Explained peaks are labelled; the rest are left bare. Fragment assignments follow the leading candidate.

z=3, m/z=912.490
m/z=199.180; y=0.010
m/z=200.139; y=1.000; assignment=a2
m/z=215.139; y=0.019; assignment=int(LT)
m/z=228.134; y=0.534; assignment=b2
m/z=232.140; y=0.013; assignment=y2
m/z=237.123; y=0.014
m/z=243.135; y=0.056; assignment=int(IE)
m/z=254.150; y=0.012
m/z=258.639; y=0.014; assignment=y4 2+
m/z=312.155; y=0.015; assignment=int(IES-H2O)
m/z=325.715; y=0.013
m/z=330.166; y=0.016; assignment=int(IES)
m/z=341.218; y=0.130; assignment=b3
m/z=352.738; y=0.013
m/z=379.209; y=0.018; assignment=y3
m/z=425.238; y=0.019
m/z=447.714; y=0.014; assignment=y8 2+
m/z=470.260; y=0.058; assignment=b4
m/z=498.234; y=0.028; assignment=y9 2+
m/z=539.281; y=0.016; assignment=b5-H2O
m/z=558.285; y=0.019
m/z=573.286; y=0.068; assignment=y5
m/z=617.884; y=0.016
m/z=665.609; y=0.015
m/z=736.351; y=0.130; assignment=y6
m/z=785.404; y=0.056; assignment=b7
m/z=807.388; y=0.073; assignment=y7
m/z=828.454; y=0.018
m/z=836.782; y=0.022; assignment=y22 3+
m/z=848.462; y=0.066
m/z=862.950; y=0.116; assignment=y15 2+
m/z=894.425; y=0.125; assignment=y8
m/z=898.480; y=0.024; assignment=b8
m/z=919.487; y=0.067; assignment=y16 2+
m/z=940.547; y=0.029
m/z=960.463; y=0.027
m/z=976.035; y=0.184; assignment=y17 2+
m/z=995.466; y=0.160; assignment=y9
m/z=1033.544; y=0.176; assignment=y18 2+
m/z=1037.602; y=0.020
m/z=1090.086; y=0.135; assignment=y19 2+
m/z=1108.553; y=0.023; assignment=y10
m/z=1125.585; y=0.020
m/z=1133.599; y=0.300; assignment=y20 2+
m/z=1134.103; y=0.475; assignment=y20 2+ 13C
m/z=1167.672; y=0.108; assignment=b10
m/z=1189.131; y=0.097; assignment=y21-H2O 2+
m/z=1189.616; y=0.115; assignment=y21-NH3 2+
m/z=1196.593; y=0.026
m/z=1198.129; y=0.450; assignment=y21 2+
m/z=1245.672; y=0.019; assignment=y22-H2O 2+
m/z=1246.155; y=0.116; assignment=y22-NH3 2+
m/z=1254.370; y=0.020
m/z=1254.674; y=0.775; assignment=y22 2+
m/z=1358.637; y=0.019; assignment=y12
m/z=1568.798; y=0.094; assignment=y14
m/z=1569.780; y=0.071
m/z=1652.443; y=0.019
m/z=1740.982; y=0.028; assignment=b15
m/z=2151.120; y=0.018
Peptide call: [Carbamidomethyl]-GIIESLDLLRPIYSLTSAYGHFGR
Probability: 75%
Other candidates: something else - 25%
Precursor neutral mass: 2734.448 Da

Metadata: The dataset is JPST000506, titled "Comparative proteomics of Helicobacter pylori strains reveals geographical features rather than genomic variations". Recorded for this sample: organism: Helicobacter pylori. The peptides come from proteins digested with trypsin.